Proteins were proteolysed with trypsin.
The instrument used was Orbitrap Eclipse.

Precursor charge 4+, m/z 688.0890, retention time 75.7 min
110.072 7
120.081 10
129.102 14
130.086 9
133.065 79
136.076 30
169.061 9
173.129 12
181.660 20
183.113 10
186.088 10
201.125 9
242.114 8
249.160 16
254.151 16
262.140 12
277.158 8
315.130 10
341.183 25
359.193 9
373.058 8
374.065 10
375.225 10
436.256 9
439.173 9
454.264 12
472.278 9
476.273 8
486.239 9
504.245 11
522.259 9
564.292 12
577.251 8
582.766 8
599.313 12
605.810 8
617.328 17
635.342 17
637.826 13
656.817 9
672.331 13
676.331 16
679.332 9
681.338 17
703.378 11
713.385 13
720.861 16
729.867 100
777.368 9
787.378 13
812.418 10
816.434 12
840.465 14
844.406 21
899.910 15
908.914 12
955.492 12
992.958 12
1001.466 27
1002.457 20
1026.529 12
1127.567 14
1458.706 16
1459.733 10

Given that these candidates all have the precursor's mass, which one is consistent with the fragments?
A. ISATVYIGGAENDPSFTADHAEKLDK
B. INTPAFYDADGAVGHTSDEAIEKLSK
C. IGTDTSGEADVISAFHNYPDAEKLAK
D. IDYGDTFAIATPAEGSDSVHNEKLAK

Answer A: ISATVYIGGAENDPSFTADHAEKLDK. b and y ions with a match: 18 for A, 0 for B, 1 for C and 0 for D.

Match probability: 99%
Fragment annotation:
mz,ion
110.072,imm H
120.081,imm F
129.102,y1-H2O
130.086,y1-NH3
136.076,imm Y
173.129,a2
183.113,b2-H2O
186.088,int(GGA)
201.125,b2
249.160,int(YI-CO)
254.151,b3-H2O
262.140,y2
277.158,int(YI)
315.130,int(AEN)
359.193,int(SATV)
375.225,y3
454.264,b5-H2O
472.278,b5
504.245,int(PSFTA)
564.292,y10++
617.328,b6-H2O
635.342,b6
637.826,y11++
672.331,y12-H2O++
681.338,y12++
720.861,y13-H2O++
729.867,y13++
787.378,y14++
840.465,y7
844.406,y15++
899.910,y16-H2O++
908.914,y16++
955.492,y8
992.958,y19-NH3++
1001.466,y19++
1026.529,y9
1127.567,y10
1458.706,y13